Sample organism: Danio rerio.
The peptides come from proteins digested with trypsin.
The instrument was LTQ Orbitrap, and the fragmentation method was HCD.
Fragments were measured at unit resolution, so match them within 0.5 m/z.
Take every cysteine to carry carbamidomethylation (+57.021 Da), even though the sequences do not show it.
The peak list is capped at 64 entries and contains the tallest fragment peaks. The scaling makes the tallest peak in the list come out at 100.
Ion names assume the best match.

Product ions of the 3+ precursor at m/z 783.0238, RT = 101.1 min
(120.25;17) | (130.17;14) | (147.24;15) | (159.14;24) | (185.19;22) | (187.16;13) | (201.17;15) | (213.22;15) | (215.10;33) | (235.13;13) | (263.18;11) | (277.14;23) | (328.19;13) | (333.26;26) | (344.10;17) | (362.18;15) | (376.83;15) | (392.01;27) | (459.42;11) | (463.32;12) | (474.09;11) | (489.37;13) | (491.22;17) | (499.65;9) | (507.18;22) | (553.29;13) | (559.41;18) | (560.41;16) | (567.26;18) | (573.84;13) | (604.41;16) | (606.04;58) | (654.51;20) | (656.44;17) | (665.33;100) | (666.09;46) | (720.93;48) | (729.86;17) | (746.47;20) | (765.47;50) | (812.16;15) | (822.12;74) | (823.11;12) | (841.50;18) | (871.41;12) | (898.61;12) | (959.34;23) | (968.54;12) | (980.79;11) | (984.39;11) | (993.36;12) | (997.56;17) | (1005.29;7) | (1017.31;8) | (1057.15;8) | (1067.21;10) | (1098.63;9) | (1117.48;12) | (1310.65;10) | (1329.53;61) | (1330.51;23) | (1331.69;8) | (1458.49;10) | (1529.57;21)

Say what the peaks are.
147.24 y1; 333.26 y2; 489.37 y4; 604.41 y5; 959.34 y8; 1117.48 y10; 559.41 y10++; 1329.53 y12; 665.33 y12++; 1458.49 y13; 729.86 y13++; 1529.57 y14; 765.47 y14++; 993.36 y18++; 1067.21 y19++; 215.10 b2; 362.18 b3; 491.22 b4; 606.04 b5; 720.93 y13-H2O++; 984.39 y18-H2O++; 344.10 b3-H2O; 187.16 a2; 822.12 y7 or y15++; 871.41 y16++ or b8-H2O; 159.14 immonium W; 1330.51 y12 isotope

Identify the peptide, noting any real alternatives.
VDFEDVIAEPDGTHSMDGVWK
Match confidence: firm

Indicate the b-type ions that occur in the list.
b2, b3, b4 and b5.

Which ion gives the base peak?
The annotation at m/z 665.33 is y12++, which stands for the last 12 residues (PDGTHSMDGVWK), charge 2+.

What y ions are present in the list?
y1, y2, y4, y5, y8, y10, y12, y13, y14, y18 and y19.